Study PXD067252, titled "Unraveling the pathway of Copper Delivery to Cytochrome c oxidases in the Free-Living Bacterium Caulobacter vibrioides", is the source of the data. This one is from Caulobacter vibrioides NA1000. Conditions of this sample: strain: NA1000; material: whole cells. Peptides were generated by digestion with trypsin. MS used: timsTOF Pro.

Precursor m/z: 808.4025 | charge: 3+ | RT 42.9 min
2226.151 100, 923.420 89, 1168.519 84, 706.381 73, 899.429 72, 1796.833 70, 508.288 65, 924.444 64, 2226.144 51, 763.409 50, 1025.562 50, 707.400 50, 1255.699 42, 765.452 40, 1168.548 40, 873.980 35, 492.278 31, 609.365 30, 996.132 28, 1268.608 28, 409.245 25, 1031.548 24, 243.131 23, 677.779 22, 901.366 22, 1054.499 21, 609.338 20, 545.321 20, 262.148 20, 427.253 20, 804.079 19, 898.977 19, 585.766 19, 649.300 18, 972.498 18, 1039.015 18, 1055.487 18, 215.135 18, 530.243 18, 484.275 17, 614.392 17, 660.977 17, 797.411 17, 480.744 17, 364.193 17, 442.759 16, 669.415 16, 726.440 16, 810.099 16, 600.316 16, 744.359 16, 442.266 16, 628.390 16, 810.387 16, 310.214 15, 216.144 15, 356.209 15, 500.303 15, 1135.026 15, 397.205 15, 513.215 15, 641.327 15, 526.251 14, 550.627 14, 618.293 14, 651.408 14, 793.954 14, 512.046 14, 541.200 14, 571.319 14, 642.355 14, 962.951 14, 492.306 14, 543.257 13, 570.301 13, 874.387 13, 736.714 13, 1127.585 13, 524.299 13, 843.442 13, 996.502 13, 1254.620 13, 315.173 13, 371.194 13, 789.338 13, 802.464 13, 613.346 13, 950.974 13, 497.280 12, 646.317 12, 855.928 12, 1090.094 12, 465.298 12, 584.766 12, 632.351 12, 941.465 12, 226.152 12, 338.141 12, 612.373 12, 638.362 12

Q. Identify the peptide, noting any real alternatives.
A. EIIATVVGNQMVNMC[Carbamidomethyl]GPTFVSR, 99%

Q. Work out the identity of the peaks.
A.
| m/z | ion |
|---|---|
| 262.148 | y2 +SR |
| 508.288 | y4 +FV |
| 609.338 | y5 +T |
| 706.381 | y6 +P |
| 763.409 | y7 +G |
| 1054.499 | y9 +MC[Carbamidomethyl] |
| 1168.519 | y10 +N |
| 584.766 | y10(2+) |
| 1796.833 | y16 |
| 243.131 | b2 +EI |
| 427.253 | b4 +IA |
| 726.440 | b7 +TVV |
| 1025.562 | b10 +GNQ |
| 409.245 | b4-H2O |
| 609.365 | b6-H2O |
| 765.452 | b8-H2O |
| 215.135 | a2 |

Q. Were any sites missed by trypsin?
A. There are none.